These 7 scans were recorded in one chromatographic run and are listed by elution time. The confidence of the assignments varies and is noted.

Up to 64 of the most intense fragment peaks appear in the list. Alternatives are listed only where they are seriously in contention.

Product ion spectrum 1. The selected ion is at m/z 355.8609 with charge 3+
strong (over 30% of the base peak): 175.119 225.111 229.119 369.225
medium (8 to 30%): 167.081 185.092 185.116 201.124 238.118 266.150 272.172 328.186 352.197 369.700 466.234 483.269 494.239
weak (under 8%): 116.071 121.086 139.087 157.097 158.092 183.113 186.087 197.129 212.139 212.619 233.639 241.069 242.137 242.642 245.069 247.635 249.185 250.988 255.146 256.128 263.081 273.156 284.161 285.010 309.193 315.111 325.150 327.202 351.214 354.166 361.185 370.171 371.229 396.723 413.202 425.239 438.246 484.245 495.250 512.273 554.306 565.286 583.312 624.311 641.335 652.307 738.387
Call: VEVPSANPPR [99%]
Matched intensity: 73%
Measured neutral mass: 1064.561 Da
Residues whose order the peaks leave open: V1-E2
Peak identities: 175.119 (y1 +R); 272.172 (y2 +P); 369.225 (y3 +P); 185.116 (y3^2+); 483.269 (y4 +N); 242.137 (y4^2+); 554.306 (y5 +A); 641.335 (y6 +S); 738.387 (y7 +P); 369.700 (y7^2+); 229.119 (b2 +VE); 328.186 (b3 +V); 425.239 (b4 +P); 512.273 (b5 +S); 583.312 (b6 +A); 158.092 (y1-NH3); 255.146 (y2-NH3); 351.214 (y3-H2O); 352.197 (y3-NH3); 624.311 (y6-NH3); 361.185 (y7-NH3^2+); 201.124 (a2); 157.097 (int PS-CO); 167.081 (int PS-H2O); 185.092 (int PS); 186.087 (int AN); 197.129 (int VP); 238.118 (int PSA-H2O); 256.128 (int PSA); 266.150 (int VPS-H2O); 284.161 (int VPS); 370.171 (int PSAN); 413.202 (int EVPS)

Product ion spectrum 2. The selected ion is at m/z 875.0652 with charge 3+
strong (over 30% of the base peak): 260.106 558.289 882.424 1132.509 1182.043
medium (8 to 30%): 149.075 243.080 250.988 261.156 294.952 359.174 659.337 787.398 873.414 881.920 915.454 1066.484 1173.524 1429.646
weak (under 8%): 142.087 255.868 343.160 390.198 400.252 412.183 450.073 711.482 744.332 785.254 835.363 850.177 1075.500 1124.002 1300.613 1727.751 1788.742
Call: MQVDQEEPHVEEQQQQTPAENK at M+1 [90%]
Matched intensity: 77%
Measured neutral mass: 2622.174 Da (M+1 peak)
Residues whose order the peaks leave open: M1-Q2, D4-E7, P8-V10, E12-Q14, P18-A19, N21-K22
Peak identities: 261.156 (y2 +NK); 390.198 (y3 +E); 558.289 (y5 +PA); 659.337 (y6 +T); 787.398 (y7 +Q); 915.454 (y8 +Q); 1300.613 (y11 +EQQ); 1429.646 (y12 +E); 881.920 (y15^2+ +PHV); 1132.509 (y19^2+); 1182.043 (y20^2+ +V); 260.106 (b2 +MQ); 359.174 (b3 +V); 873.414 (y15-NH3^2+); 1066.484 (y18-NH3^2+); 1124.002 (y19-NH3^2+); 1173.524 (y20-NH3^2+); 243.080 (b2-NH3); 343.160 (int QVD); 412.183 (int PAEN); 882.424 (y15^2+ 13C)

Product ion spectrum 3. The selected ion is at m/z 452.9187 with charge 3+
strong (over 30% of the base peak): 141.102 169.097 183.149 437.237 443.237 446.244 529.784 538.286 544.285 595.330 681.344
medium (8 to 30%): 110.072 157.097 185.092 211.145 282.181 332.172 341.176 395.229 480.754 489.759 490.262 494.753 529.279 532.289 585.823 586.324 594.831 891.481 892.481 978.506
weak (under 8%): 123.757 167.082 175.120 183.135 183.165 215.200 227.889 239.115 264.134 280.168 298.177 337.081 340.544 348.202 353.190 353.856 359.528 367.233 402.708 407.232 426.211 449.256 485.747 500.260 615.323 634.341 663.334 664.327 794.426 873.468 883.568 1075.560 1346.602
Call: APLPSPLHTPGNR [99%]
Matched intensity: 90%
Measured neutral mass: 1355.734 Da
Residues whose order the peaks leave open: A1-P2, P10-N12
Peak identities: 175.120 (y1 +R); 443.237 (y4 +PGN); 544.285 (y5 +T); 681.344 (y6 +H); 341.176 (y6^2+); 794.426 (y7 +L); 891.481 (y8 +P); 446.244 (y8^2+); 978.506 (y9 +S); 489.759 (y9^2+); 1075.560 (y10 +P); 538.286 (y10^2+); 594.831 (y11^2+ +L); 169.097 (b2 +AP); 282.181 (b3 +L); 407.232 (b8^2+); 426.211 (y4-NH3); 264.134 (y5-NH3^2+); 663.334 (y6-H2O); 332.172 (y6-H2O^2+); 873.468 (y8-H2O); 437.237 (y8-H2O^2+); 480.754 (y9-H2O^2+); 529.279 (y10-H2O^2+); 585.823 (y11-H2O^2+); 141.102 (a2); 157.097 (int PS-CO); 167.082 (int PS-H2O); 183.149 (int PL-CO); 185.092 (int PS); 211.145 (int PL); 239.115 (int HT); 280.168 (int LPS-H2O); 298.177 (int LPS); 348.202 (int PLH); 395.229 (int PLPS); 532.289 (int PSPLH); 110.072 (immonium H); 529.784 (y10-H2O^2+ 13C); 586.324 (y11-H2O^2+ 13C); 595.330 (y11^2+ 13C); 892.481 (y8 13C)

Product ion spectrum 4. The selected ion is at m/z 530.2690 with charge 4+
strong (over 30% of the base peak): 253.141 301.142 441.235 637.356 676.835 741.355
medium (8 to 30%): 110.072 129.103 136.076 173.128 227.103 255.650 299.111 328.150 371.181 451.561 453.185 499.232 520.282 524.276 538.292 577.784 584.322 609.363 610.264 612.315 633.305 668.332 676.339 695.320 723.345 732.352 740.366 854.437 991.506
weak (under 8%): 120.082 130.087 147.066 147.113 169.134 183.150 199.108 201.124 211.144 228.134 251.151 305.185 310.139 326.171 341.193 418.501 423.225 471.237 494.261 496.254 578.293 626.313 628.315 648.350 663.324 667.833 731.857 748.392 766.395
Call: LPETPVEPTYHLPSSQ[Deamidated]GHK [99%]
Matched intensity: 60%
Measured neutral mass: 2117.047 Da
Residues whose order the peaks leave open: L1-P2, E3-T4, P13-Q16, G17-H18
Peak identities: 147.113 (y1 +K); 341.193 (y3 +GH); 741.355 (y7); 371.181 (y7^2+); 854.437 (y8 +L); 991.506 (y9 +H); 496.254 (y9^2+); 577.784 (y10^2+ +Y); 628.315 (y11^2+ +T); 676.835 (y12^2+ +P); 451.561 (y12^3+); 211.144 (b2 +LP); 441.235 (b4 +ET); 538.292 (b5 +P); 637.356 (b6 +V); 766.395 (b7 +E); 129.103 (y1-H2O); 130.087 (y1-NH3); 723.345 (y7-H2O); 667.833 (y12-H2O^2+); 732.352 (y13-H2O^2+); 423.225 (b4-H2O); 520.282 (b5-H2O); 748.392 (b7-H2O); 183.150 (a2); 609.363 (a6); 199.108 (int TP); 227.103 (int PE); 251.151 (int HL); 310.139 (int PET-H2O); 326.171 (int PVE); 328.150 (int PET); 499.232 (int PTYH); 524.276 (int PETPV); 612.315 (int PTYHL); 110.072 (immonium H); 136.076 (immonium Y); 668.332 (y12-H2O^2+ 13C)

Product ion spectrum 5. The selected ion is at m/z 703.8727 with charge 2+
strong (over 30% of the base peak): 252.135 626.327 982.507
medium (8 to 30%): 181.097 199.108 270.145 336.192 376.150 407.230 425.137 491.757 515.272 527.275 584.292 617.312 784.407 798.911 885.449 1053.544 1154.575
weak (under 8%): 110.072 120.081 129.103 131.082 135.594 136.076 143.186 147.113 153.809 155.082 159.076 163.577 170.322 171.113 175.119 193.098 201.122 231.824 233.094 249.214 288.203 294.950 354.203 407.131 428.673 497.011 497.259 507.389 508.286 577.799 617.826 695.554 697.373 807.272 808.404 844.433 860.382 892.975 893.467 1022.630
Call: [Acetyl]-LPTAPTSLSGQHR [99%]
Matched intensity: 69%
Measured neutral mass: 1405.731 Da
Residues whose order the peaks leave open: G10-H12
Peak identities: 175.119 (y1 +R); 497.259 (y4 +GQH); 584.292 (y5 +S); 697.373 (y6 +L); 784.407 (y7 +S); 885.449 (y8 +T); 982.507 (y9 +P); 491.757 (y9^2+); 1053.544 (y10 +A); 527.275 (y10^2+); 577.799 (y11^2+ +T); 626.327 (y12^2+ +P); 354.203 (b3 +[Acetyl]-LPT); 336.192 (b3-H2O); 407.230 (b4-H2O); 171.113 (int PT-CO); 181.097 (int PT-H2O); 199.108 (int PT); 201.122 (int SL); 252.135 (int PTA-H2O); 270.145 (int PTA); 110.072 (immonium H)

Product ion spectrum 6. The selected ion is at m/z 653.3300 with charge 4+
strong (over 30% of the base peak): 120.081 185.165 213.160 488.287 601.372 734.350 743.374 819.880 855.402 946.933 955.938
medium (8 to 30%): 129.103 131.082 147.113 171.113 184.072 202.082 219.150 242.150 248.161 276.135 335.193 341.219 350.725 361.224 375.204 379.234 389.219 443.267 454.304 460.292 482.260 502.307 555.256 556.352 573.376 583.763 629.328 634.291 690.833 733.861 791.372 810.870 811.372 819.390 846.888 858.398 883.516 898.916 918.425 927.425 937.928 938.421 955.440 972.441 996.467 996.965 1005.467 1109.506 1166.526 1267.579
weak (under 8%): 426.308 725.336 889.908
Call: LVLGAFVGGSAGNSLTGHNN[Deamidated]NFFSTK [85%] / LVLGAFVGGSAGNSLTGHN[Deamidated]NNFFSTK [5%]
Matched intensity: 84%
Measured neutral mass: 2609.291 Da
Residues whose order the peaks leave open: L1-V2, L3-A5
Peak identities (first sequence): 147.113 (y1 +K); 248.161 (y2 +T); 335.193 (y3 +S); 482.260 (y4 +F); 629.328 (y5 +F); 743.374 (y6 +N); 858.398 (y7 +N[Deamidated]); 972.441 (y8 +N); 1109.506 (y9 +H); 555.256 (y9^2+); 1166.526 (y10 +G); 583.763 (y10^2+); 1267.579 (y11 +T); 634.291 (y11^2+); 690.833 (y12^2+ +L); 734.350 (y13^2+ +S); 791.372 (y14^2+ +N); 819.880 (y15^2+ +G); 855.402 (y16^2+ +A); 898.916 (y17^2+ +S); 927.425 (y18^2+ +G); 955.938 (y19^2+ +G); 1005.467 (y20^2+ +V); 213.160 (b2 +LV); 454.304 (b5 +LGA); 601.372 (b6 +F); 129.103 (y1-H2O); 810.870 (y15-H2O^2+); 811.372 (y15-NH3^2+); 846.888 (y16-NH3^2+); 889.908 (y17-H2O^2+); 918.425 (y18-H2O^2+); 946.933 (y19-H2O^2+); 996.467 (y20-H2O^2+); 996.965 (y20-NH3^2+); 185.165 (a2); 426.308 (a5); 573.376 (a6); 171.113 (int LG); 184.072 (int NS-H2O); 202.082 (int NS); 242.150 (int LGA); 276.135 (int GAF); 341.219 (int VLGA); 375.204 (int GAFV); 389.219 (int LGAF); 120.081 (immonium F)

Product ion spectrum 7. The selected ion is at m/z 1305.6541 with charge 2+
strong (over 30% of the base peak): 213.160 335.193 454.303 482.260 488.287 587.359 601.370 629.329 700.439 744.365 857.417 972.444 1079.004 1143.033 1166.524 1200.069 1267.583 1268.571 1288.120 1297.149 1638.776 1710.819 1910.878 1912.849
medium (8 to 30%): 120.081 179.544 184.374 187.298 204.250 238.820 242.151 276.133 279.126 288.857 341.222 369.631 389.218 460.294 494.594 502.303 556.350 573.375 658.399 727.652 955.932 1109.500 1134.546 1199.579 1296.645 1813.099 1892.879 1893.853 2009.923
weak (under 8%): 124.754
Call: LVLGAFVGGSAGNSLTGHN[Deamidated]NNFFSTK [80%] / LVLGAFVGGSAGNSLTGHNNN[Deamidated]FFSTK [15%]
Measured neutral mass: 2609.294 Da
Peak identities (first sequence): 335.193 (y3 +STK); 482.260 (y4 +F); 629.329 (y5 +F); 857.417 (y7 +NN); 972.444 (y8 +N[Deamidated]); 1109.500 (y9 +H); 1166.524 (y10 +G); 1910.878 (y19); 955.932 (y19^2+); 2009.923 (y20 +V); 1079.004 (y21^2+ +F); 1143.033 (y23^2+ +GA); 1199.579 (y24^2+ +L); 213.160 (b2 +LV); 454.303 (b5 +LGA); 601.370 (b6 +F); 700.439 (b7 +V); 1893.853 (y19-NH3); 573.375 (a6); 1296.645 (parent-H2O^2+); 1297.149 (parent-NH3^2+); 242.151 (int LGA); 276.133 (int GAF); 389.218 (int LGAF); 120.081 (immonium F)

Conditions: Organism(s): Homo sapiens. Proteins were proteolysed with trypsin. Fragmentation was done with HCD.